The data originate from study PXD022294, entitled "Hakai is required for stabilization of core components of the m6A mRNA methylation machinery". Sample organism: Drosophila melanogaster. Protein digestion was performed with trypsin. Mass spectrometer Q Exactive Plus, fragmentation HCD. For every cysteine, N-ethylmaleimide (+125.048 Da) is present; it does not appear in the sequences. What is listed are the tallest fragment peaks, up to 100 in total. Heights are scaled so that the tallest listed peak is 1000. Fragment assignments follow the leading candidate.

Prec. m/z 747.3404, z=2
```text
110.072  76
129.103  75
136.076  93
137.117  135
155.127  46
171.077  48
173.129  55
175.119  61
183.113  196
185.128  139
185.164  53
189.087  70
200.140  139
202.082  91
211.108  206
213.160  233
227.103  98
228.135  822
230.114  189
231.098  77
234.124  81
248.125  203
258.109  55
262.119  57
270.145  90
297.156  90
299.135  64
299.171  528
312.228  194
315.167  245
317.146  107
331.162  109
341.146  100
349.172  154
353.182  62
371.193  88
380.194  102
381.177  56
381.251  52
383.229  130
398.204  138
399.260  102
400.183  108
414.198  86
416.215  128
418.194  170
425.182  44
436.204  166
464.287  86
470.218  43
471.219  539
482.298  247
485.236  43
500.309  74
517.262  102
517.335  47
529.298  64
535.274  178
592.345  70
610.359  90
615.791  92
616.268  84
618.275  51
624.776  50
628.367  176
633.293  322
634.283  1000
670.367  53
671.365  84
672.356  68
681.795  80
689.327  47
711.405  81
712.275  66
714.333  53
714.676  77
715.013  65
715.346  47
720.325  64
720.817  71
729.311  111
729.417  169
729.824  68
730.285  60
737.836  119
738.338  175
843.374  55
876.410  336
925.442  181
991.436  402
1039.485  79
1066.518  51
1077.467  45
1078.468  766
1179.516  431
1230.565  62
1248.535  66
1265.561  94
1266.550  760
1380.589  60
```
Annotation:
185.13,y1
299.17,y2
414.20,y3
471.22,y4
634.28,y5
876.41,y7
991.44,y8
1078.47,y9
1179.52,y10
1266.55,y11
1380.59,y12
228.14,b2
315.17,b3
416.22,b4
618.28,b6
616.27,y5-18
1248.54,y11-18
624.78,y11-18^2
681.80,y12-18^2
211.11,b2-17
297.16,b3-18
398.20,b4-18
485.24,b5-18
729.31,b7-18
730.29,b7-17
843.37,b8-17
200.14,a2
738.34,prec-18^2
171.08,int. ST-18
189.09,int. ST
202.08,int. NS
136.08,imm Y
Possible peptides: {"LNSTSDEIYGDNR(+10)": "secure, 99%"}
Modifications: a heavy SILAC label on R13
Calculated mass: 1492.6669 Da
Mass error: -0.5 ppm
Share of listed intensity explained: 54%
Backbone bonds with an ion: 11 of 12
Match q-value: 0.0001
Protein match: Vacuolar protein sorting 33B (Vps33B, Q9VBR1)
Residues: 296-308
Precursor neutral mass: 1492.666 Da